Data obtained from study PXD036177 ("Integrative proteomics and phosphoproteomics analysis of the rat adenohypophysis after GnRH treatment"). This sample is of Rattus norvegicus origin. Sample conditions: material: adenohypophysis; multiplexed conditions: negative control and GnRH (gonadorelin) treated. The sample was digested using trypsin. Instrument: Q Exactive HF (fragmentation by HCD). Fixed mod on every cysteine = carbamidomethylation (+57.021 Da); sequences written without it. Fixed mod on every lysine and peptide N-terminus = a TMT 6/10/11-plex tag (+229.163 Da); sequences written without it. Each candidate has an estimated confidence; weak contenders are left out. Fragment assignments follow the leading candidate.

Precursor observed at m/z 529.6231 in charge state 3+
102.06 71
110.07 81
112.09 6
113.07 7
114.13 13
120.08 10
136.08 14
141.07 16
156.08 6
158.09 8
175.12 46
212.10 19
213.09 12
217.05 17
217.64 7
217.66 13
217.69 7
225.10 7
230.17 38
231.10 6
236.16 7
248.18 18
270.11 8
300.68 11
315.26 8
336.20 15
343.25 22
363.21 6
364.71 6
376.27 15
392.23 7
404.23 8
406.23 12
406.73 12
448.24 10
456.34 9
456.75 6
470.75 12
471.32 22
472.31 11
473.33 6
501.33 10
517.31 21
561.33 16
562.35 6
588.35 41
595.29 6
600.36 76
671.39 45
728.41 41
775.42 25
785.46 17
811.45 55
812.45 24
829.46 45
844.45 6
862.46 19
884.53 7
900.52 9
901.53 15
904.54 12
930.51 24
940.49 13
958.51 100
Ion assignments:
mz,ion
175.12,y1
404.23,y3
517.31,y4
588.35,y5
363.21,y6++
812.45,y7
406.73,y7++
448.24,b2
561.33,b3
775.42,b5
862.46,b6
158.09,y1-NH3
844.45,b6-H2O
110.07,imm(H)
112.09,imm(R-NH3)
230.17,intact tag
Candidate: MSIVDSHALTQR (secure)
Calculated mass: 1585.8449 Da
Mass error: +1.6 ppm
Matched intensity: 29%
Cleavages seen: 8 of 11
From protein: Sorting nexin 19 (Snx19, D3ZXB9)
Residues: 146-157
Order not fixed by the main ion series: M1-S2, V4-D5, T10-Q11